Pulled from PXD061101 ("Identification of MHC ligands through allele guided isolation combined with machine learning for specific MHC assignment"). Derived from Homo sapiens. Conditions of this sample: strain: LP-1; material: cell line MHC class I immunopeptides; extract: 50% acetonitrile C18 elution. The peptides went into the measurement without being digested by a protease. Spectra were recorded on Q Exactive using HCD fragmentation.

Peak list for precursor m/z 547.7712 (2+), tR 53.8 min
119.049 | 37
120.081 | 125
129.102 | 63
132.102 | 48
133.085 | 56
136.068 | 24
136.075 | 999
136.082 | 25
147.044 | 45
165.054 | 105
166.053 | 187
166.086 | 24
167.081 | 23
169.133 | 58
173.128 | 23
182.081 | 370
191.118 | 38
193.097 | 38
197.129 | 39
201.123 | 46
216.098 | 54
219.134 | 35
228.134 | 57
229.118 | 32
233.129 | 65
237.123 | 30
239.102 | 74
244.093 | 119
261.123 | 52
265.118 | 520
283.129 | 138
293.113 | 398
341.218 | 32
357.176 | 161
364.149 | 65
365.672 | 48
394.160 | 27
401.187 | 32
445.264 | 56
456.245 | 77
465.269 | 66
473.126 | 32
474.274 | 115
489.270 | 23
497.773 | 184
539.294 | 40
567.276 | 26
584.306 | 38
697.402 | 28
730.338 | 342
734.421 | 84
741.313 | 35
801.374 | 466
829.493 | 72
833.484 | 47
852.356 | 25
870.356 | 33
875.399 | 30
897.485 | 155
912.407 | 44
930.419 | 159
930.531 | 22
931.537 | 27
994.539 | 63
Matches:
1. NELVQVETY: almost certain, 99%
PTMs: none
Calculated monoisotopic mass: 1093.5292 Da
Precursor error: -1.2 ppm
Bond coverage: 6 of 8
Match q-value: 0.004
Measured neutral mass: 1093.528 Da
Residues the ladder does not order: N1-E2, V6-E7
Fragment ions: 182.081 y1, 283.129 y2, 244.093 b2, 357.176 b3, 456.245 b4, 584.306 b5, 265.118 y2-H2O, 394.160 y3-H2O, 567.276 b5-NH3, 216.098 a2, 341.218 int LVQ, 136.075 immonium Y